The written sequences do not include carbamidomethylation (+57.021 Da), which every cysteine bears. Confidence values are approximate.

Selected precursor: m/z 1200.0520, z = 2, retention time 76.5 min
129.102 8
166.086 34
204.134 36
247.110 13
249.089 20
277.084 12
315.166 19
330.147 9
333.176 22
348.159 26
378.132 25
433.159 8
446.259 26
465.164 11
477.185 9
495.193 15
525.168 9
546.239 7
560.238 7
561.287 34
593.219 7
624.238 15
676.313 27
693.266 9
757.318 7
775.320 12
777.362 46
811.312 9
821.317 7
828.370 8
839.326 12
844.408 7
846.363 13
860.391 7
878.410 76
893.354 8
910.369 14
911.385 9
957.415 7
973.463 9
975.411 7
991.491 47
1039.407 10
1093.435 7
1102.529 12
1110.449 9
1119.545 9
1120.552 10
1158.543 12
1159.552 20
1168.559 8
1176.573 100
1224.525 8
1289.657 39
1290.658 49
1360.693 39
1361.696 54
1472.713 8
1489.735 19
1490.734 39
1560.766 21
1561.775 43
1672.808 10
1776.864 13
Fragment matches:
1176.57: y11
878.41: y8
1361.70: y13 isotope
1290.66: y12 isotope
991.49: y9
777.36: y7
1360.69: y13
1289.66: y12
204.13: y2
561.29: y5
676.31: y6
446.26: y4
348.16: b3
378.13: int TM(ox)E
333.18: y3
1560.77: y15
1159.55: y11-17
249.09: int M(ox)T
1489.74: y14
315.17: y3-18
624.24: b5
495.19: b4
910.37: b8
247.11: b2
846.36: b8-64
277.08: int M(ox)E
1102.53: y10-17
839.33: b7
465.16: int TM(ox)ES
1120.55: y10 isotope
1039.41: b9
477.19: b4-18
1110.45: b10
1119.55: y10
525.17: int M(ox)TM(ox)E
330.15: b3-18
433.16: int TTDD
1472.71: y14-17
129.10: y1-18
821.32: b7-18
975.41: b9-64
860.39: y8-18
560.24: b5-64
Possible sequences:
1. VM(ox)TM(ox)ESQAEALGQLTTDDLEGK	99%
Precursor error: +0.6 ppm | Intensity explained: 78% | Bonds covered: 18 of 21 | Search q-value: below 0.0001 | Protein: Membrane-associated protein VIPP1, chloroplastic (VIPP1, Q03943) | Position in protein: 235-256

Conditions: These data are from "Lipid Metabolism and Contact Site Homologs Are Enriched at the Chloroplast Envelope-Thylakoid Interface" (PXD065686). Taxon: Lathyrus oleraceus. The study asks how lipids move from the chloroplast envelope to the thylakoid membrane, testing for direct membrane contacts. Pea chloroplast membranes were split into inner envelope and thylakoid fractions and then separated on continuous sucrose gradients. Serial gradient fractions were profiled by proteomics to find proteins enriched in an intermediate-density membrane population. The sample: material: chloroplast membrane fraction; extract: sucrose gradient membrane fraction, in-gel tryptic digest. For digestion, trypsin was used. The instrument used was Orbitrap Eclipse.